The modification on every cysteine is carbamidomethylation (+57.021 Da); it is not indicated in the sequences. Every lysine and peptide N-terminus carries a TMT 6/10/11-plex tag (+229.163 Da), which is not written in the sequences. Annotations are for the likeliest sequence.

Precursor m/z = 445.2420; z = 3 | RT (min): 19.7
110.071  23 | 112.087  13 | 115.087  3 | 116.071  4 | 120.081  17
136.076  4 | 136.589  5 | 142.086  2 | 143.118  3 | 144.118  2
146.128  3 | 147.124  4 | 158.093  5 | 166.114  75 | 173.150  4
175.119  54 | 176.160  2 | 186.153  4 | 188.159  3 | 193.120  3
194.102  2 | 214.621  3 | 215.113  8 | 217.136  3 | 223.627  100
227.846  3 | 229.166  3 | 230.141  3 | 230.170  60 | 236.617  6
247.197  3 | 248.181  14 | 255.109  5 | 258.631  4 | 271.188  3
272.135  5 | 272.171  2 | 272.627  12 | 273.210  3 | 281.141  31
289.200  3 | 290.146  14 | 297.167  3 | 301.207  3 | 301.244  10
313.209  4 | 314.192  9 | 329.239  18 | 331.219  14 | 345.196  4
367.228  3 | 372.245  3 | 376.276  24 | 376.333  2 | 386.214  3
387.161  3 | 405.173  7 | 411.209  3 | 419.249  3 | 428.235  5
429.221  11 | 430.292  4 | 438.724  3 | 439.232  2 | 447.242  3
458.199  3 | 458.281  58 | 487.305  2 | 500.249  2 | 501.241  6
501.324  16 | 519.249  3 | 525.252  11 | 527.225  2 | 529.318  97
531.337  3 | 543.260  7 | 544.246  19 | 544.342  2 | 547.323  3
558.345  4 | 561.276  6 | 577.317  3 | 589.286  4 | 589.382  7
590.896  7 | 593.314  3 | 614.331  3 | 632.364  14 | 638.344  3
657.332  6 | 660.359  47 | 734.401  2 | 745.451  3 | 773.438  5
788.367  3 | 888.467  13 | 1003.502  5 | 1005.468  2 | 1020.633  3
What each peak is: imm(R-17) 112.087; y1-17 158.093; y2(2+) 166.114; y1 175.119; y3-18(2+) 214.621; y3-17(2+) 215.113; y3(2+) 223.627; whole tag 230.170; y4-18(2+) 272.135; y4-17(2+) 272.627; y4(2+) 281.141; a1 301.244; y2-18 313.209; y2-17 314.192; b1 329.239; y2 331.219; int(N(+0.98)DR) 387.161; y3-18 428.235; y3-17 429.221; y7(2+) 438.724; b2 458.281; int(LN(+0.98)DR) 500.249; a3 501.324; b3 529.318; y4-18 543.260; y4-17 544.246; y4 561.276; a4 632.364; y5-17 657.332; b4 660.359; a5 745.451; b5 773.438; y6-17 788.367; b6 888.467; b7 1003.502
Sequence: VEAMLN(+0.98)DRR
P(correct): 0.99
Formula: C52[13C]4H97N16[15N]O18S; Calculated mass: 1332.7023 Da; Error: +1.4 ppm; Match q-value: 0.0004; Order not fixed by the main ion series: none

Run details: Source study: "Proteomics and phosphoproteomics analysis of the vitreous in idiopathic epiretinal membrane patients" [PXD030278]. Sample origin: Homo sapiens. Experimental condition: material: vitreous humor. The proteins underwent trypsin digestion. The measurements used Orbitrap Exploris 480 as the mass spectrometer and HCD for fragmentation.